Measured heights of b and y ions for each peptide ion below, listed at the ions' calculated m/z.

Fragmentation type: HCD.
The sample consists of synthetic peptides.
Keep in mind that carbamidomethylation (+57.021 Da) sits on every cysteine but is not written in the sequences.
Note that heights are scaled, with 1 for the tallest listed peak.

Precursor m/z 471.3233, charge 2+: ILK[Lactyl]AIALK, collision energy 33
147.113   0.66 y1+
227.175   0.25 b2+
260.197   0.22 y2+
331.234   0.51 y3+
358.239   0.10 y6++
414.781   0.13 y7++
427.292   0.12 b3+
444.318   0.37 y4+
498.329   0.17 b4+
515.355   0.67 y5+
715.471   1.00 y6+
828.555   0.70 y7+

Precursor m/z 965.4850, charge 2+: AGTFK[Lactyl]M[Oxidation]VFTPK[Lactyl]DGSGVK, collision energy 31
129.066   0.04 b2+
147.113   0.21 y1+
230.114   0.17 b3+
246.181   0.04 y2+
303.203   0.08 y3+
377.182   0.07 b4+
390.235   0.04 y4+
447.256   0.59 y5+
562.283   0.33 y6+
577.298   0.20 b5+
677.340   0.08 y12++
724.333   0.13 b6+
762.399   0.07 y7+
777.398   0.11 y13++
823.402   0.11 b7+
859.452   1.00 y8+
901.456   0.04 y15++
929.966   0.03 y16++
960.500   0.47 y9+
1107.568   0.73 y10+
1206.636   0.35 y11+
1353.672   0.26 y12+
1368.687   0.01 b11+
1553.788   0.04 y13+
1627.767   0.01 b14+
1783.857   0.01 b16+
1801.904   0.01 y15+

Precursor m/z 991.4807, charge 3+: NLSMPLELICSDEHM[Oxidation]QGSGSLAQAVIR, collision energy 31
175.119   0.15 y1+
228.134   1.00 b2+
288.203   0.06 y2+
315.166   0.35 b3+
387.271   0.10 y3+
446.207   0.02 b4+
458.309   0.04 y4+
529.801   0.03 y11++
586.367   0.13 y5+
657.404   0.01 y6+
735.878   0.09 y14++
770.488   0.02 y7+
857.520   0.02 y8+
857.912   0.28 y16++
901.429   0.06 y17++
914.542   0.13 y9+
1058.595   0.17 y11+
1186.654   0.15 y12+
1258.617   0.03 b11+
1264.118   0.04 y23++
1801.850   0.02 y17+
1971.861   0.04 b17+

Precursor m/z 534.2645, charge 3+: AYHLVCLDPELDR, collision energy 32
175.119   1.00 y1+
235.108   0.02 b2+
290.146   0.01 y2+
292.663   0.01 b5++
315.166   0.33 y5++
372.167   0.20 b3+
372.679   0.04 b6++
372.680   0.04 y6++
403.230   0.13 y3+
429.221   0.03 b7++
429.222   0.03 y7++
485.251   0.17 b4+
486.734   0.01 b8++
532.273   0.06 y4+
584.319   0.09 b5+
629.325   0.52 y5+
656.324   0.01 b11++
744.350   0.19 b6+
744.352   0.19 y6+
857.434   0.03 b7+
857.436   0.03 y7+
972.461   0.05 b8+